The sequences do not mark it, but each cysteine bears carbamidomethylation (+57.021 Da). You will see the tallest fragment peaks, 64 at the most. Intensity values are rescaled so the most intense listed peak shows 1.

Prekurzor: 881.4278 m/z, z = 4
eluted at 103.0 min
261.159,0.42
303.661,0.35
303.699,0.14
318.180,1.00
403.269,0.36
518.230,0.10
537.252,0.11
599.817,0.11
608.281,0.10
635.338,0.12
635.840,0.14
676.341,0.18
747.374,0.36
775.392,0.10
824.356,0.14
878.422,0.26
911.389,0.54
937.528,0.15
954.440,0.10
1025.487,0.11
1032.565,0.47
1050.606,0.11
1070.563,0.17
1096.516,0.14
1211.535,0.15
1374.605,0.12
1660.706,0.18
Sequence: LFGIPVSGTHAHALVQAYGNDYDAFMAYAGTHK - 90%
Theoretical neutral mass: 3521.6827 Da; Error: -0.2 ppm; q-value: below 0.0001; Protein: Nicotinate phosphoribosyltransferase (IGS65_005590, A0AAX1K0Z5); Residues: 190-222; Species: Streptococcus mutans; Observed mass: 3521.682 Da; Residues whose order the peaks leave open: L1-F2, I4-Y18, G19-D21, Y28-K33
Matched peaks: 261.159 b(2), 318.180 b(3), 635.840 b(13)-H2O^2, 676.341 y(6), 747.374 y(7), 878.422 y(8), 1025.487 y(9), 1096.516 y(10), 1211.535 y(11), 1374.605 y(12), 1660.706 y(15)

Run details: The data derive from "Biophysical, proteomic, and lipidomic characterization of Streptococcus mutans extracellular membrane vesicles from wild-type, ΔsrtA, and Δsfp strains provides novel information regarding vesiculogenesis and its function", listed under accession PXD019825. The sample originates from Streptococcus mutans serotype C. Experimental condition: material: cytoplasmic membrane; medium: Terleckyj defined medium; genotype: wild type. The enzyme used for digestion was trypsin. Acquired on Q Exactive HF.